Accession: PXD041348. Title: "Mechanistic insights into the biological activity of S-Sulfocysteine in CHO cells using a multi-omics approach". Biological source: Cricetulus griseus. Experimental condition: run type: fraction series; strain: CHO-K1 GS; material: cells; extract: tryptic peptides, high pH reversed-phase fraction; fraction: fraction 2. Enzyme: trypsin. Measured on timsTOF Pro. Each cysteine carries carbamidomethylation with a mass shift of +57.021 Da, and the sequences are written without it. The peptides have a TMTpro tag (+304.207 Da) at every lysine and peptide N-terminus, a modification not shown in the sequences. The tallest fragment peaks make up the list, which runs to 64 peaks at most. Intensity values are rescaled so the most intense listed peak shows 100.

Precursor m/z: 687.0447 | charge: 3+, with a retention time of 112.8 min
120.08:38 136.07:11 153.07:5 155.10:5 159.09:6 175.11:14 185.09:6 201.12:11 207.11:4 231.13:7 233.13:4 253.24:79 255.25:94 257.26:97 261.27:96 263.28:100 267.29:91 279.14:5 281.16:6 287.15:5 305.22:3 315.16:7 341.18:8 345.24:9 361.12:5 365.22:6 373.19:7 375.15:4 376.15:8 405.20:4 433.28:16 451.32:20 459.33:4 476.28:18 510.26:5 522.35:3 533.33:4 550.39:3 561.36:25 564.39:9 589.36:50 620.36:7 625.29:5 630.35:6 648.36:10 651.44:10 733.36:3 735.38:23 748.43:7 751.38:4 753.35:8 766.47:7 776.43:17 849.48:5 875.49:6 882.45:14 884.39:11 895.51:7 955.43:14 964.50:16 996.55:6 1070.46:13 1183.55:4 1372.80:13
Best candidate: GNLPYDVTEDSIK (0.90)
Elemental formula: C79[13C]14H149N17[15N]4O30
Monoisotopic mass: 2058.1130 Da
Mass error: -0.4 ppm
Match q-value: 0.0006
Organism: Cricetulus griseus
Precursor neutral mass: 2058.112 Da
Termini: one end was not made by the enzyme
What each peak is:
  589.36 b3
  451.32 y1
  476.28 b2
  964.50 b6
  651.44 y3
  895.51 y5
  766.47 y4
  996.55 y6
  849.48 b5